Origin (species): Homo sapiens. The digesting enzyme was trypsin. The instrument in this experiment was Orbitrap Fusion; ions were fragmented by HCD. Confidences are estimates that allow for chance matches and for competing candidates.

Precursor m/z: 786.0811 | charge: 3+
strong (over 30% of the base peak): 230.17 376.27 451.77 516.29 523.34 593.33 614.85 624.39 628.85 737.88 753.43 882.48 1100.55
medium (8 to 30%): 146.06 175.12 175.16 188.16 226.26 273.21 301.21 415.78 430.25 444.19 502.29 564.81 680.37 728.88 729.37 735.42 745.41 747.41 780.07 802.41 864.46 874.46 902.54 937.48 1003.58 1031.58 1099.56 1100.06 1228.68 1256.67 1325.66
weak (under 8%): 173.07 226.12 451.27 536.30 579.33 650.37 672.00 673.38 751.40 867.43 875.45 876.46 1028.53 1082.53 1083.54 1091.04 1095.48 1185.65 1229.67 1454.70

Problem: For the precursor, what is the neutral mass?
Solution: Neutral mass: 2355.221 Da; formula: (m/z − 1.00728) × 3.

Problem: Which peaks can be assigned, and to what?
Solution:
226.12 → int. PGA
230.17 → cleaved tag
273.21 → a1
301.21 → b1
376.27 → y1
430.25 → b2
444.19 → int. PGAW[Dioxidation]
451.77 → b4^2
516.29 → b5^2
523.34 → y2
564.81 → b6^2
593.33 → b7^2
624.39 → y3
628.85 → b8^2
728.88 → b9-H2O^2
729.37 → b9-NH3^2
735.42 → y4-H2O
737.88 → b9^2
753.43 → y4
780.07 → prec-H2O^3
802.41 → b10^2
864.46 → y5-H2O
882.48 → y5
902.54 → b4
1003.58 → a5
1028.53 → y13^2
1031.58 → b5
1082.53 → y6-H2O
1083.54 → y6-H2O iso1
1100.55 → y6
1185.65 → b7
1228.68 → a8
1256.67 → b8
1325.66 → y9
1454.70 → y10

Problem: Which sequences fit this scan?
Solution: [TMT6plex]-AEK[TMT6plex]DEPGAW[Dioxidation]EETFK[TMT6plex] (90%)

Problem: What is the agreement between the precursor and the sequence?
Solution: The error is +0.5 ppm relative to the theoretical m/z of 786.0807.

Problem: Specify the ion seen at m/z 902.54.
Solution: m/z: 902.54 | Ion: b4 | Description: the first 4 residues (AEKD), charge 1+

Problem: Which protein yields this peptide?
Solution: Neutral alpha-glucosidase AB (GANAB, Q14697), residues 218 to 231.